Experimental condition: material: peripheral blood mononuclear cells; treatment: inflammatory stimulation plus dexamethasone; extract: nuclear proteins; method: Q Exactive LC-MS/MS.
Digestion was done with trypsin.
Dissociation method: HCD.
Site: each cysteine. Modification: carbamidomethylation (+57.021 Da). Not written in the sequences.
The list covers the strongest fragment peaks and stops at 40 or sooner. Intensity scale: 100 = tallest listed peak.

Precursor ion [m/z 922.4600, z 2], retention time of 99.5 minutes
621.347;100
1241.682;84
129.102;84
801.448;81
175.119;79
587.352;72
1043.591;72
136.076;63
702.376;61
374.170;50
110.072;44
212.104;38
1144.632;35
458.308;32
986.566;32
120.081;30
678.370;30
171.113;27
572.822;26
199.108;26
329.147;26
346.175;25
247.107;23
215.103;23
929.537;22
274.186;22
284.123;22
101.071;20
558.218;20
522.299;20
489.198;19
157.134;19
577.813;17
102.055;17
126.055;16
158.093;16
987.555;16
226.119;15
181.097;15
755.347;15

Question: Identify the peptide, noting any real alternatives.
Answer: (-17.03)-QYVDNPTGGKVDEALVR (very high)

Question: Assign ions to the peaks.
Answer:
101.071,imm Q
102.055,imm E
136.076,imm Y
158.093,y1-NH3
171.113,internal PT-CO
175.119,y1
181.097,internal PT-H2O
199.108,internal PT
212.104,internal NP
215.103,internal VD
247.107,a2
274.186,y2
329.147,internal VDN
346.175,a3
374.170,b3
458.308,y4
489.198,b4
522.299,y10 2+
572.822,y11 2+
587.352,y5
621.347,y12 2+
678.370,y13 2+
702.376,y6
801.448,y7
929.537,y8
986.566,y9
1043.591,y10
1144.632,y11
1241.682,y12